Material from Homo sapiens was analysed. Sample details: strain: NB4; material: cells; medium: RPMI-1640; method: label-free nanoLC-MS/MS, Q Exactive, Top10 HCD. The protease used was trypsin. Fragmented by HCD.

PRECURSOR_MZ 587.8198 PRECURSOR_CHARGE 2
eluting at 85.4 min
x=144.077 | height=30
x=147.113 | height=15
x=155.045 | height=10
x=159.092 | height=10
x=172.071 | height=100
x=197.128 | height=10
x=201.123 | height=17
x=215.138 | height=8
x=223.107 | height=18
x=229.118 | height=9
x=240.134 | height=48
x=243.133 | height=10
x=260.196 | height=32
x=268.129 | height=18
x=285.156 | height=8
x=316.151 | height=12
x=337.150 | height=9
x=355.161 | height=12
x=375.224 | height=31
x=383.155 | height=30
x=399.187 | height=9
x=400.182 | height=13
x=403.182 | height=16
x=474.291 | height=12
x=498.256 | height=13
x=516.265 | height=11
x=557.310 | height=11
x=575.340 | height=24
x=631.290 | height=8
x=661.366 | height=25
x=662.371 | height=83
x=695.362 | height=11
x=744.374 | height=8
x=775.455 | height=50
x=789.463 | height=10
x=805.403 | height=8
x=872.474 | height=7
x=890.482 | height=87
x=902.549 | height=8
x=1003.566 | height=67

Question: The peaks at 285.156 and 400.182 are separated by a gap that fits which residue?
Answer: The step is 115.026; aspartate (D) has residue mass 115.027 and matches it.

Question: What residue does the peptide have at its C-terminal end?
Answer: Lysine, written K.

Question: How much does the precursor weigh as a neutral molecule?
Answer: Taking the proton mass 1.00728 off the m/z and then multiplying by 2 gives 1173.625 Da.

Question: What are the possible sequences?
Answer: (carb)-QIDLSTVDLK
Match confidence: 0.99

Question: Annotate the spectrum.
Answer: 144.077: a1, 147.113: y1, 172.071: b1, 201.123: int LS, 229.118: int ID, 260.196: y2, 268.129: b2-NH3, 285.156: b2, 316.151: int DLS, 375.224: y3, 383.155: b3-NH3, 400.182: b3, 403.182: int STVD, 474.291: y4, 575.340: y5, 662.371: y6, 775.455: y7, 872.474: y8-H2O, 890.482: y8, 1003.566: y9

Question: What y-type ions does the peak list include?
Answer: y1, y2, y3, y4, y5, y6, y7, y8 and y9.